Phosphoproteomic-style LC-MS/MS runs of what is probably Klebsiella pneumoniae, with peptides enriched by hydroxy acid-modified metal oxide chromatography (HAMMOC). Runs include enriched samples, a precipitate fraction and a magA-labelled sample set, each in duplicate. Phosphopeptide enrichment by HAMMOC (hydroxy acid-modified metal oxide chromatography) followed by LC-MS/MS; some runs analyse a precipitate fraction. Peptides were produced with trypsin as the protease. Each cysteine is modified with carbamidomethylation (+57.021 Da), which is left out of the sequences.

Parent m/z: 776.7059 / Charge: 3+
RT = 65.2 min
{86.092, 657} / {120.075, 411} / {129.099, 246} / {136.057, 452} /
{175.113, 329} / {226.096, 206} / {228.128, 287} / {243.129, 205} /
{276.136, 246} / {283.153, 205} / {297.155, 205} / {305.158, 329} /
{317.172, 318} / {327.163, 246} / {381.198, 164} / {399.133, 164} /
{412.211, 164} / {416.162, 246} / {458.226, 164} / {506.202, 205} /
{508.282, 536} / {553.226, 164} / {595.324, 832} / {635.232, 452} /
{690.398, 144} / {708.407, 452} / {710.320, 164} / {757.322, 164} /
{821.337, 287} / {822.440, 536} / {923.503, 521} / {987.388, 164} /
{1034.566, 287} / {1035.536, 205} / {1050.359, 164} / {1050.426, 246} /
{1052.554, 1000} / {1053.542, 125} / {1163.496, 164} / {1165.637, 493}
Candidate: M[+15.9949]KDDEWNDIIETNLSSVFR
Assignment confidence: 99%
Mods: oxidation on M1; Formula: C100H154N26O36S; Calculated monoisotopic mass: 2327.0740 Da; Matched intensity: 65%; Cleavages seen: 13 of 18
Identified fragments:
ion	m/z
y1	175.113
b2	276.136
y2-NH3	305.158
b3-CH4SO	327.163
int. WND	416.162
int. IETN	458.226
b4	506.202
y4	508.282
y5	595.324
b5	635.232
y6-H2O	690.398
y6	708.407
b6-CH4SO	757.322
b6	821.337
y7	822.440
y8	923.503
y9-H2O	1034.566
y9-NH3	1035.536
b8	1050.359
y9	1052.554
y9 13C	1053.542
b9	1163.496
y10	1165.637